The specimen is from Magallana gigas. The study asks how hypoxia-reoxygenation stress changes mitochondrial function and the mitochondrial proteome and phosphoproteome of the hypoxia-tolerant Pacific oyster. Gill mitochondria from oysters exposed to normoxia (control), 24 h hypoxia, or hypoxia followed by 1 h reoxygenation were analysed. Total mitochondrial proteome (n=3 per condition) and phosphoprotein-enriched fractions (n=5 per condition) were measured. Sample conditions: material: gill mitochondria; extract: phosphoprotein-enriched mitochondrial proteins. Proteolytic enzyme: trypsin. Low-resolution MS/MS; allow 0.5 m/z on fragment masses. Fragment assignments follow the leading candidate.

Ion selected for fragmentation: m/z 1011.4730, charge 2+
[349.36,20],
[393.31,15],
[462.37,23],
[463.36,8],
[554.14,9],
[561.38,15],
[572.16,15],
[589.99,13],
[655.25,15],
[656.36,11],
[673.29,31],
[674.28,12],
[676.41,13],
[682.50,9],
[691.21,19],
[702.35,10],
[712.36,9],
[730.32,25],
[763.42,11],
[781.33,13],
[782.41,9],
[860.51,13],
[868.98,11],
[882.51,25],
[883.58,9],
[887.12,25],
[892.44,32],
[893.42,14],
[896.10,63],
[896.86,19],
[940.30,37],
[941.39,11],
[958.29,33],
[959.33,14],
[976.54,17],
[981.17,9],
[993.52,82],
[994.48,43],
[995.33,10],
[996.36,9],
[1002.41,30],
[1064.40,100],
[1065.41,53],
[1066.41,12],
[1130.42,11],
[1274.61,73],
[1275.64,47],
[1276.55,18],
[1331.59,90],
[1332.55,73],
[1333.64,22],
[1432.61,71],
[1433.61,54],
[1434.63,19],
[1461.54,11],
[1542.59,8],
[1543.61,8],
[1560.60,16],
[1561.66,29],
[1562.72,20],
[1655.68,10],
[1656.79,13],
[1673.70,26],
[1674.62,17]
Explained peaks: 349.36 [y3 +TTK], 462.37 [y4 +I], 561.38 [y5 +V], 676.41 [y6 +D], 763.42 [y7 +S], 892.44 [y8 +E], 1064.40 [y10 +GD], 1274.61 [y12 +PI], 1331.59 [y13 +G], 1432.61 [y14 +T], 1561.66 [y15 +E], 781.33 [y15++], 860.51 [y17++ +GT], 896.10 [y18++ +A], 589.99 [b6], 691.21 [b7 +T], 958.29 [b10 +GPI], 1130.42 [b12 +GD], 1461.54 [b15 +ESD], 1560.60 [b16 +V], 1673.70 [b17 +I], 572.16 [b6-H2O], 673.29 [b7-H2O], 730.32 [b8-H2O], 940.30 [b10-H2O], 1542.59 [b16-H2O], 1655.68 [b17-H2O], 1002.41 [prec-H2O++], 463.36 [y4 13C], 674.28 [b7-H2O 13C], 893.42 [y8 13C], 941.39 [b10-H2O 13C], 959.33 [b10 13C], 1065.41 [y10 13C], 1275.64 [y12 13C], 1332.55 [y13 13C], 1433.61 [y14 13C], 1543.61 [b16-H2O 13C], 1562.72 [y15 13C], 1674.62 [b17 13C]
Shortlist:
  AC[Carbamidomethyl]AGTETGPIGDESDVITTK | 99%
PTMs: carbamidomethylation on C2
Monoisotopic mass: 2020.9259 Da
Matched intensity: 73%
Backbone bonds with an ion: 13 of 19
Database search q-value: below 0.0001
Protein match: Fibronectin type-III domain-containing protein (A0A8W8LP00)
Protein positions: 172-191
Organism: Magallana gigas
Residues the ladder does not order: A1-C2, G4-T5, P9-I10, G11-D12, T18-K20